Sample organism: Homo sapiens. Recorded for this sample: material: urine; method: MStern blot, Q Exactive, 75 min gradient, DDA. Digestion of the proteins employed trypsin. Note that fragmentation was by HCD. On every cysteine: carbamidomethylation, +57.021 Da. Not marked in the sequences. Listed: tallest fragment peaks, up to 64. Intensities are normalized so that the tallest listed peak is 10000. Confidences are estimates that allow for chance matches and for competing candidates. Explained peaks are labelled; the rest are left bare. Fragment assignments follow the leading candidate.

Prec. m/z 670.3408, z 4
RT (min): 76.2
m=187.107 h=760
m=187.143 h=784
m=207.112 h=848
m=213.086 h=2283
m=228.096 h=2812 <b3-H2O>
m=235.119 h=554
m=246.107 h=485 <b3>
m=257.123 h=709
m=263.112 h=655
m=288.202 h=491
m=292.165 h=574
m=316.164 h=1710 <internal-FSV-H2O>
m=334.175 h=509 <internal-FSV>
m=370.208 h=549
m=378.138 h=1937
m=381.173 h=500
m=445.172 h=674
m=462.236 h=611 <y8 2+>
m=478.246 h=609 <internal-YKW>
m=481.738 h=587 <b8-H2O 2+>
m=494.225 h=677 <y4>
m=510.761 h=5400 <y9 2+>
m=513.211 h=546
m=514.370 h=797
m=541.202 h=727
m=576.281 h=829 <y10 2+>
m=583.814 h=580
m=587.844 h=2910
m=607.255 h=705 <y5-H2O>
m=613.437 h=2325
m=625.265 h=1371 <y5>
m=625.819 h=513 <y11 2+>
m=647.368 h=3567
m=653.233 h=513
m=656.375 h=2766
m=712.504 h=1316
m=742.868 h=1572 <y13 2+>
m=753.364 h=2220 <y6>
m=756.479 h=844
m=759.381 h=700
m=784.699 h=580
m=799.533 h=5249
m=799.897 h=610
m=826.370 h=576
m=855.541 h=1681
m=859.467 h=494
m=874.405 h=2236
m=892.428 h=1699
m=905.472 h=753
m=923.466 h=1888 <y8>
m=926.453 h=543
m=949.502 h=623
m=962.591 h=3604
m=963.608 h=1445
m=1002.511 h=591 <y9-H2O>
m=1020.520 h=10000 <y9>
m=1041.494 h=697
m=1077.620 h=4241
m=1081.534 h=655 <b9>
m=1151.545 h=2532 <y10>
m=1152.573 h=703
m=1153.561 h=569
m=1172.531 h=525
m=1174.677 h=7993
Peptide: SSAYKWKETLFSVMPGLKMTMDK [fairly confident]
Modified residues: none | Molecular formula: C121H192N28O34S3 | Monoisotopic mass: 2677.3318 Da | Error: +0.9 ppm | Intensity explained: 36% | Backbone bonds with an ion: 10 of 22 | Protein: Inter-alpha-trypsin inhibitor heavy chain H4 (ITIH4, Q14624) | Precursor neutral mass: 2677.334 Da | Order not shown by the fragments: S1-A3, Y4-T9, F11-S12, G16-L17, T20-K23